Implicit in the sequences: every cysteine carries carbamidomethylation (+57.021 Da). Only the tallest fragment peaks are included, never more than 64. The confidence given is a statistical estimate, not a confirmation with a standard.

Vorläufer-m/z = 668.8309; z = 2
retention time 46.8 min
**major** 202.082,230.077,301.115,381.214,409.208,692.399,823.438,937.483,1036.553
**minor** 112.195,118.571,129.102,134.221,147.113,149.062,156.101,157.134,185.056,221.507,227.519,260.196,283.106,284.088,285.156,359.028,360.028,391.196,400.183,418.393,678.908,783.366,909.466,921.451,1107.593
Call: NDAVNMPTLSFK (prob. 0.99)
Mods: none
Chemical formula: C58H93N15O19S
Mass error: -1.5 ppm
Intensity explained: 77%
Cleavages seen: 7 of 11
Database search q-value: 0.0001
From protein: Threonine synthase (thrC, P73711)
Position in protein: 110-121
Precursor neutral mass: 1335.647 Da
Order not fixed by the main ion series: N1-D2, P7-L9, S10-F11
Peak assignments:
147.113 y1
381.214 y3
692.399 y6
823.438 y7
937.483 y8
1036.553 y9
1107.593 y10
230.077 b2
301.115 b3
400.183 b4
129.102 y1-H2O
283.106 b3-H2O
284.088 b3-NH3
202.082 a2
285.156 internal-AVN

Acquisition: This one is from Synechocystis sp. PCC 6803 substr. GT-I. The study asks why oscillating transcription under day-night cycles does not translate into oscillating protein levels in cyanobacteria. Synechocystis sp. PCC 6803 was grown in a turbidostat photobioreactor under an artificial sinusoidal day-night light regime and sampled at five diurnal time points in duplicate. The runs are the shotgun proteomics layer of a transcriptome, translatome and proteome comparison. Conditions of this sample: strain: PCC 6803 substrain GT-I; material: cells; medium: BG-11; setting: turbidostat photobioreactor, artificial day-night light regime, 7% CO2. The digesting enzyme was trypsin. Setup: Q Exactive HF, HCD.